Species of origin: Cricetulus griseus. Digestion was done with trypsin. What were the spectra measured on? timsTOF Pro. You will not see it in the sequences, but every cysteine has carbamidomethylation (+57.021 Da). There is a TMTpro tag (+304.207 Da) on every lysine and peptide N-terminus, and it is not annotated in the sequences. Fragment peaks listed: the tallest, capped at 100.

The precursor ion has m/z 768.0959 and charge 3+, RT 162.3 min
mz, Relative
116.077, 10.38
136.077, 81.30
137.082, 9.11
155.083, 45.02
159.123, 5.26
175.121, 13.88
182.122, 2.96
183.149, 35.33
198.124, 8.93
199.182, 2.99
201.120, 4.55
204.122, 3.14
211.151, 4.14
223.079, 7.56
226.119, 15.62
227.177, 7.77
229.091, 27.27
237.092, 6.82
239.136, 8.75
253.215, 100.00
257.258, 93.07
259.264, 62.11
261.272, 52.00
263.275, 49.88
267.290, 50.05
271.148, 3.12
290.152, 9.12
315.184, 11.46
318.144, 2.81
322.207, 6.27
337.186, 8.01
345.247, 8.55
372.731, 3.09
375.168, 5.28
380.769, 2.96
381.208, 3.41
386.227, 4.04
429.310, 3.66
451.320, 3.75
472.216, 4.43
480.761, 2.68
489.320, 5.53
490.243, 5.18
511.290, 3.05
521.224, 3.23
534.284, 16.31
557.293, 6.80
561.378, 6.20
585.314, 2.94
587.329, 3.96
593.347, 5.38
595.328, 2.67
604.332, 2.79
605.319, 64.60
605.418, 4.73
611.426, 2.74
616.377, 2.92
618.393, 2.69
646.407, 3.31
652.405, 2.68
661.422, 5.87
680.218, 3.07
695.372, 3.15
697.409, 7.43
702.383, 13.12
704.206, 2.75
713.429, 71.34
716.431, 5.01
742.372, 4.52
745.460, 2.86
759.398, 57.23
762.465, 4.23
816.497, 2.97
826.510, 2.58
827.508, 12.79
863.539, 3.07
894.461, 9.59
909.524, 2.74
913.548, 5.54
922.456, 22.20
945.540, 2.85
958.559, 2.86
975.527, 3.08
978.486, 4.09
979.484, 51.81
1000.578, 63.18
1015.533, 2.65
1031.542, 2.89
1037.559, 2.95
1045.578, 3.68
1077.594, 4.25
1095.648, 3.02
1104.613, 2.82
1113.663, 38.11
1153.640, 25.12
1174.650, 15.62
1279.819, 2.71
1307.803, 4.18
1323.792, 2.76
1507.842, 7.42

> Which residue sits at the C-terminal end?
Arginine, written R.

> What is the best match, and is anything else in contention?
{"DNAPGYGPIISSLPQLLSR": 0.99}

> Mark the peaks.
mz,ion
136.077,imm Y
137.082,imm Y isotope
175.121,y(1)
226.119,int(APG)
318.144,int(PGY)
375.168,int(PGYG)
472.216,int(PGYGP)
534.284,b(2)
605.319,b(3)
616.377,y(5)
702.383,b(4)
713.429,y(6)
742.372,b(5)-NH3
759.398,b(5)
826.510,y(7)
894.461,a(6)
913.548,y(8)
922.456,b(6)
979.484,b(7)
1000.578,y(9)
1095.648,y(10)-H2O
1113.663,y(10)
1323.792,y(12)

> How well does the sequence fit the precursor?
The expected m/z is 768.0957, making the error +0.2 ppm.